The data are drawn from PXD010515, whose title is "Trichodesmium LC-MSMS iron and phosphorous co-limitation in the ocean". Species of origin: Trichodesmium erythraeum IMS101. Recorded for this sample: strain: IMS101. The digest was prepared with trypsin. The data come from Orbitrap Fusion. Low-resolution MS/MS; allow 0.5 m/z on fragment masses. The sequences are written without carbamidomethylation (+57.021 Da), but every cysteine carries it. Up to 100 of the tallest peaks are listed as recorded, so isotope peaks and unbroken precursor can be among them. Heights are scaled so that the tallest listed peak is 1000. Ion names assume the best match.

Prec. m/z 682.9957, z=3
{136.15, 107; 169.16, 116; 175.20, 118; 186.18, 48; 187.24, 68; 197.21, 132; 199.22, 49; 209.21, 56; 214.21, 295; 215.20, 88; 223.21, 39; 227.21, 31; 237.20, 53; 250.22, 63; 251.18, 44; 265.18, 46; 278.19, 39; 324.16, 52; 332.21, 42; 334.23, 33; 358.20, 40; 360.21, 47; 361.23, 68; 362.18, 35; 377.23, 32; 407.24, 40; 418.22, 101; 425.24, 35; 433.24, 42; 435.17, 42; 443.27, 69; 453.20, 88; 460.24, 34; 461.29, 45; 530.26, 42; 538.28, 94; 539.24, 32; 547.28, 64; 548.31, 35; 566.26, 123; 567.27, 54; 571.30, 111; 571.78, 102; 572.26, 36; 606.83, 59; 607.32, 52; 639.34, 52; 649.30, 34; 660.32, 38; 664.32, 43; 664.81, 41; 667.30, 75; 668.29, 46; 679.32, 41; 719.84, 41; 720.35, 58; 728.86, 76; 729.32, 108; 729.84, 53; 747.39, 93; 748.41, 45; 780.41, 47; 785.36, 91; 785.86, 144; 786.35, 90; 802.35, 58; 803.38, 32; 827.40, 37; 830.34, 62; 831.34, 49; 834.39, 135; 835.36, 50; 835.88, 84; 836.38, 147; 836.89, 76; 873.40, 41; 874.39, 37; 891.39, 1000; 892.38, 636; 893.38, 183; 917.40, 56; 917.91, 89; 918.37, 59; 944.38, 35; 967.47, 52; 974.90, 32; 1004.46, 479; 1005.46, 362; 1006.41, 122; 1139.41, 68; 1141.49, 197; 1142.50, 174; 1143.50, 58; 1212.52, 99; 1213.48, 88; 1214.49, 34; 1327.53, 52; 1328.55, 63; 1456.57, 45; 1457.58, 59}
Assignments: 136.15 -> Imm-Y, 175.20 -> y1, 186.18 -> a2, 214.21 -> b2, 377.23 -> b3, 418.22 -> y3, 460.24 -> b4-H2O, 530.26 -> y4-NH3, 547.28 -> y4, 571.30 -> y10++, 606.83 -> y11++, 660.32 -> y5, 664.32 -> y12++, 720.35 -> b6, 728.86 -> y13++, 747.39 -> y6, 748.41 -> y6 iso1, 785.86 -> y14++, 834.39 -> y7, 836.38 -> y15++, 873.40 -> y8-H2O, 891.39 -> y8, 892.38 -> y8 iso1, 917.91 -> y16++, 1004.46 -> y9, 1005.46 -> y9 iso1, 1141.49 -> y10, 1142.50 -> y10 iso1, 1212.52 -> y11, 1213.48 -> y11 iso1, 1327.53 -> y12, 1456.57 -> y13
Top candidate: VNYTIEDAHIGSSLEQDR
Reliability: 0.99
Lower-ranked matches: nothing close
Chemical formula: C86H135N25O33 | Precursor error: -0.1 ppm | Share of listed intensity explained: 55% | Backbone bonds with an ion: 15 of 17 | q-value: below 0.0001 | Protein: DNA-directed RNA polymerase subunit alpha (rpoA, Q110D1) | Protein's organism: Trichodesmium erythraeum | Observed mass: 2045.965 Da | Residues the ladder does not order: V1-N2, Q16-D17